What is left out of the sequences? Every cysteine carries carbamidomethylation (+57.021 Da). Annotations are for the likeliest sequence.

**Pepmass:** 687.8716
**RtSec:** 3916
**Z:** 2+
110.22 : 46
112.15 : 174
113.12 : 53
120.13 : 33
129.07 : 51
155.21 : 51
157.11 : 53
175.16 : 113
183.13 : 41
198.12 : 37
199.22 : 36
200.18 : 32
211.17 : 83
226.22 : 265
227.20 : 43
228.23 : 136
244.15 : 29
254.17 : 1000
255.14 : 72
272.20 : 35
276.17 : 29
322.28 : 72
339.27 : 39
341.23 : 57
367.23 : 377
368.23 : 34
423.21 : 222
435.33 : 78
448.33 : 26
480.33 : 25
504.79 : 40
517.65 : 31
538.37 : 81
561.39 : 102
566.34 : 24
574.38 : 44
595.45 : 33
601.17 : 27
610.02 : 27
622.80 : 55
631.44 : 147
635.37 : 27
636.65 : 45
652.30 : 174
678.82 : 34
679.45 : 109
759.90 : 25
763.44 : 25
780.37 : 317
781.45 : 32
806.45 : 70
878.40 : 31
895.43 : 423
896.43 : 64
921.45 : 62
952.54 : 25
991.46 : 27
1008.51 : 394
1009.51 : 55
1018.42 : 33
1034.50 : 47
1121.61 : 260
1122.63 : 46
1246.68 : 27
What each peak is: 175.16: y1 +R, 276.17: y2 +T, 423.21: y3 +F, 538.37: y4 +D, 652.30: y5 +N, 780.37: y6 +K, 895.43: y7 +D, 448.33: y7++, 1008.51: y8 +L, 504.79: y8++, 1121.61: y9 +L, 561.39: y9++, 254.17: b2 +[+26.0157]-IN, 367.23: b3 +L, 480.33: b4 +L, 595.45: b5 +D, 952.54: b8 +KND, 157.11: y1-H2O, 635.37: y5-NH3, 763.44: y6-NH3, 878.40: y7-NH3, 991.46: y8-NH3, 112.15: a1, 226.22: a2, 339.27: a3, 120.13: imm F, 368.23: b3 isotope, 781.45: y6 isotope, 896.43: y7 isotope, 1009.51: y8 isotope, 1122.63: y9 isotope
Possible peptides:
1. [+26.0157]-INLLDKNDFTR	favoured, 80%
2. another sequence or form	outside chance, 20%

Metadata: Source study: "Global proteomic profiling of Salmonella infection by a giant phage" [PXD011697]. Sample details: organism: Salmonella enterica serovar Typhimurium; material: cells; medium: M9CA medium with glucose. Digestion protease: trypsin. Acquisition instrument: Orbitrap Fusion Lumos. Fragment tolerance: 0.5 m/z.